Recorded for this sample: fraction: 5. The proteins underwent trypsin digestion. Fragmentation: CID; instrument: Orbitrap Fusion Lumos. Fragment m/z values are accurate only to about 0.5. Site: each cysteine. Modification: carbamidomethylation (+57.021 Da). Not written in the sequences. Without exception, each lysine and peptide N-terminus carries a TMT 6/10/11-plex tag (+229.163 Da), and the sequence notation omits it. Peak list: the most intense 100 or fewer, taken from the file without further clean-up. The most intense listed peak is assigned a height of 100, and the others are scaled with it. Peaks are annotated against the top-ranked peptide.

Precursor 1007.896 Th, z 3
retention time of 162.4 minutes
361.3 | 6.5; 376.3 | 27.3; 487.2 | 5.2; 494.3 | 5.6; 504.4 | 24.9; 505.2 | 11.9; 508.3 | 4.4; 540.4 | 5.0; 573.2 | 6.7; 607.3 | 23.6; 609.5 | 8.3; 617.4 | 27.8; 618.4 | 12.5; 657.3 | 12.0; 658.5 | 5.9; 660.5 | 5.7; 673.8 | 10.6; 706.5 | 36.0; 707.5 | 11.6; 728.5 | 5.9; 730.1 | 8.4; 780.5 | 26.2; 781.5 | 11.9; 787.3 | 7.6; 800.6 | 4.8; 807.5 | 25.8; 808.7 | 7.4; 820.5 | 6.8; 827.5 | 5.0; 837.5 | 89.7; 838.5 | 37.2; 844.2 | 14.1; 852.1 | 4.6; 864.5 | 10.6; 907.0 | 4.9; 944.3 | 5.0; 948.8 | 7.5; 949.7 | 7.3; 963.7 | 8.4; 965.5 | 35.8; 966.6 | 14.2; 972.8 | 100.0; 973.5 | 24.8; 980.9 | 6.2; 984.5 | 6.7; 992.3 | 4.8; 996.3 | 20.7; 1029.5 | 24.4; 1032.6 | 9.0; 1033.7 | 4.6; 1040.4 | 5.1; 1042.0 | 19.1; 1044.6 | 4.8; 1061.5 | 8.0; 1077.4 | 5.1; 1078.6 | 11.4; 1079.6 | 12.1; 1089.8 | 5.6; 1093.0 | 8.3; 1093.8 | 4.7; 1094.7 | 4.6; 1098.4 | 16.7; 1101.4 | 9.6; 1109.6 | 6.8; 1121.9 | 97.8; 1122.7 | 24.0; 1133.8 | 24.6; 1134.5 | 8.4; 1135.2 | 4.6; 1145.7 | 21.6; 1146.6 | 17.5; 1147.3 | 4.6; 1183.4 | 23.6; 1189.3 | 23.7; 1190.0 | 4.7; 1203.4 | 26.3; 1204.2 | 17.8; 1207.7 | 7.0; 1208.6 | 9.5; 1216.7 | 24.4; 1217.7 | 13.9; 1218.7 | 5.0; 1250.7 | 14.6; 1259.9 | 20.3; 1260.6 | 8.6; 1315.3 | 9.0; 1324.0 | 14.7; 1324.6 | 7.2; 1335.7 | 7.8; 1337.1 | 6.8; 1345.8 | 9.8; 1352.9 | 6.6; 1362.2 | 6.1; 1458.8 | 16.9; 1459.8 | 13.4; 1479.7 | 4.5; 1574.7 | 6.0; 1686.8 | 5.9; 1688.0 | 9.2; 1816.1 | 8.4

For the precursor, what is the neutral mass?
In daltons, 3020.666, from (m/z − 1.00728) × 3.

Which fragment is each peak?
y1 +K	376.3
y2 +Q	504.4
y3 +L	617.4
y4 +Y	780.5
y5 +G	837.5
y6 +Q	965.5
y7 +L	1078.6
y8 +E	1207.7
y9 +Q	1335.7
y17²⁺	1079.6
y20²⁺ +VTG	1208.6
b1 +M	361.3
b2 +F	508.3
b3 +V	607.3
b4 +V	706.5
b5 +T	807.5
b6 +G	864.5
b8 +PA	1032.6
b9 +L	1145.7
b10 +A	1216.7
b11 +E	1345.8
b11²⁺	673.8
b12 +I	1458.8
b12²⁺	730.1
b14 +DL	1686.8
b14²⁺	844.2
b16²⁺ +QE	972.8
b17²⁺ +L	1029.5
b18²⁺ +Q	1093.0
b19²⁺ +G	1121.9
b20²⁺ +Y	1203.4
b21²⁺ +L	1259.9
b22²⁺ +Q	1324.0
y5-NH3	820.5
y7-NH3	1061.5
b16-H2O²⁺	963.7
b21-H2O²⁺	1250.7
y3 M+1	618.4
b4 M+1	707.5
y4 M+1	781.5
b5 M+1	808.7
y5 M+1	838.5
y6 M+1	966.6
b8 M+1	1033.7
b9 M+1	1146.6
b10 M+1	1217.7
b12 M+1	1459.8

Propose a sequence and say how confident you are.
MFVVTGPALAEIDLQELQGYLQK, 99%

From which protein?
Anaphase-promoting complex subunit 2 (ANAPC2, Q9UJX6), residues 779 to 801.